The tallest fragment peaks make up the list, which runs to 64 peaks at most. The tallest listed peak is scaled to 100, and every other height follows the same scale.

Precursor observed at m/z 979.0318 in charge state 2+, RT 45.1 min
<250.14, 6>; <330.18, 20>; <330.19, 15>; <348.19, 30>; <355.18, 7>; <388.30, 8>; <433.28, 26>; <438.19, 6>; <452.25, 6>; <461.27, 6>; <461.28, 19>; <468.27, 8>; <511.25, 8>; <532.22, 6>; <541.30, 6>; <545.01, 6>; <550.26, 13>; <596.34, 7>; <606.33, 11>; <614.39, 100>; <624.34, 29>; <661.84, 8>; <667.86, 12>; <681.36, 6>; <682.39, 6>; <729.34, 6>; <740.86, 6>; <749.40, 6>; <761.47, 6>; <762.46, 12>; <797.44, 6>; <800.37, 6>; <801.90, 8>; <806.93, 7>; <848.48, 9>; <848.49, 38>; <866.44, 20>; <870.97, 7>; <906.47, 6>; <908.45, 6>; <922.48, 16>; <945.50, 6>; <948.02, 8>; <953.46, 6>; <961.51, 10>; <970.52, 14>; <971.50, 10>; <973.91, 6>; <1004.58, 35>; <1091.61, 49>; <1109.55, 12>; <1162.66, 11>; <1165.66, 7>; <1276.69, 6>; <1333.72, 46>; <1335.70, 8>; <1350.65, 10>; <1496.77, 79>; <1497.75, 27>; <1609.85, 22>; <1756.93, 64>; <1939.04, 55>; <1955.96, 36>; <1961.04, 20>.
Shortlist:
- LSFIYGNASGVSFPEKLK | very strong
Calculated monoisotopic mass: 1956.0357 Da; Matched intensity: 62%; Cleavages seen: 12 of 17; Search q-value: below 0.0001; Precursor neutral mass: 1956.049 Da; Residues whose order the peaks leave open: G10-V11, S12-F13, P14-E15, K16-K18
Peak identities: y5 (614.39) | y14 (1496.77) | y16 (1756.93) | y10 (1091.61) | y13 (1333.72) | y7 (848.49) | y9 (1004.58) | b3 (348.19) | b5 (624.34) | a4 (433.28) | y15 (1609.85) | b8 (866.44) | b3-18 (330.18) | b4 (461.28) | y17(2+) (922.48) | precursor-17(2+) (970.52) | b11 (1109.55) | b5-18 (606.33) | y11 (1162.66) | y3 (388.30) | a5 (596.34) | b9 (953.46) | b6 (681.36) | y12 (1276.69)

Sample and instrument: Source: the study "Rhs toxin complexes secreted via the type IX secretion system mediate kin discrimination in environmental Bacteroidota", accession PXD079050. Organism(s): Chryseobacterium nematophagum. Sample conditions: material: culture supernatant (secreted proteins); genotype: wild type; time: overnight culture; extract: TCA precipitation. The proteins had been digested by trypsin. Analysis was carried out on timsTOF HT.